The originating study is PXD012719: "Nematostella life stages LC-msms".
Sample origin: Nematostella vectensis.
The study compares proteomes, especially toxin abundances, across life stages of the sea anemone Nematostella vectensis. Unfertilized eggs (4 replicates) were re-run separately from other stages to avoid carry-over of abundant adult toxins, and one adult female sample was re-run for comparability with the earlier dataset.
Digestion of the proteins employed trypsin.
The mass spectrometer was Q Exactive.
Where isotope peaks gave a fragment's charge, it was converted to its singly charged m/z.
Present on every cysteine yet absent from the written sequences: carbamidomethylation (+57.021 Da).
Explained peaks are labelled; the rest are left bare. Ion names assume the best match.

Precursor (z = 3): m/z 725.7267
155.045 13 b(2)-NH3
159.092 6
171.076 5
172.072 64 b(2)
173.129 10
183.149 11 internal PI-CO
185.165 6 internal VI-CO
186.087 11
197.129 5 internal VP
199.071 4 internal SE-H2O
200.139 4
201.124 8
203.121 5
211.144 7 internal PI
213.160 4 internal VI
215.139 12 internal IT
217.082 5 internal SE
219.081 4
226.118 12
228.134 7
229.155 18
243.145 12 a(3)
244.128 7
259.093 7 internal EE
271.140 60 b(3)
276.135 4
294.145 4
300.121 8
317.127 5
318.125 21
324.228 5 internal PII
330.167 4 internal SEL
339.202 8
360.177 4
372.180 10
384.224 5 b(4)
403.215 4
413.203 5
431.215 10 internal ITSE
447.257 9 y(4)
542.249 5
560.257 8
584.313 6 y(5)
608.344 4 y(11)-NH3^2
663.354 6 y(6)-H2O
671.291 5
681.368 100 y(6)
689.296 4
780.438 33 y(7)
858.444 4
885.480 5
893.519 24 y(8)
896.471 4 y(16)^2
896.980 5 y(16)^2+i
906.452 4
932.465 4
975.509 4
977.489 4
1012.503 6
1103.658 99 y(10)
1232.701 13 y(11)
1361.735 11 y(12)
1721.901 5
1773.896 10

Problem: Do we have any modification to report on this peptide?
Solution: No.

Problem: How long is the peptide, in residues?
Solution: 20 residues.

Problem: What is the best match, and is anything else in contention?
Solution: GNVITSELEEPIIVPHTAQK, firm, 98%

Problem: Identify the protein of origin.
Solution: Vacuolar protein sorting-associated protein 52 homolog (NEMVEDRAFT_v1g87088, A7RMV5), residues 315 to 334.